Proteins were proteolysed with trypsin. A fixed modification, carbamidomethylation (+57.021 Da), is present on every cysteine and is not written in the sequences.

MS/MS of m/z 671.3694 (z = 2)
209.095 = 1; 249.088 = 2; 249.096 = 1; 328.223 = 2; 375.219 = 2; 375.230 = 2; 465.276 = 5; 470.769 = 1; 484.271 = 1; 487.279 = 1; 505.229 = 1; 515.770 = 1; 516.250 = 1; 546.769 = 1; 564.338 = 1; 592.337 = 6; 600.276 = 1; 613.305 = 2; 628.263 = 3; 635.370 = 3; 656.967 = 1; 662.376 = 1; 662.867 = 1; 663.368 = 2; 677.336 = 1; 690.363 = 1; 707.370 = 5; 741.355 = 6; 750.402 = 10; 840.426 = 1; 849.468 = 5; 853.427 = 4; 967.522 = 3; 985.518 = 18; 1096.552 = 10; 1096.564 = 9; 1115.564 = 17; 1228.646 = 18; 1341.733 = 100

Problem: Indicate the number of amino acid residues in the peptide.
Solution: The peptide has 11 residues.

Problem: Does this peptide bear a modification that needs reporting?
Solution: No reportable modification.

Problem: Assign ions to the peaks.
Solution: y3 +EVK at 375.219 | y5 +FL at 635.370 | y6 +D at 750.402 | y7 +V at 849.468 | y9 +EH at 1115.564 | y10 +I at 1228.646 | b5 at 592.337 | b6 +D at 707.370 | b8 +FL at 967.522 | b8++ at 484.271 | b9 +E at 1096.564 | a3 at 328.223 | prec-H2O++ at 662.376 | prec-NH3++ at 662.867 | prec at 1341.733 | int(DFLE) at 505.229

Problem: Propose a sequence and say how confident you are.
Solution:
1) IIEHVDFLEVK (99%)

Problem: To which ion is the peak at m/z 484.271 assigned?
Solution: The peak at m/z 484.271 is b8++: the first 8 residues (IIEHVDFL), charge 2+.

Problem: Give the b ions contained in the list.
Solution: b5, b6, b8 and b9.

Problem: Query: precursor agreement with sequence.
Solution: With a calculated m/z of 671.3743, the error comes to -7.3 ppm.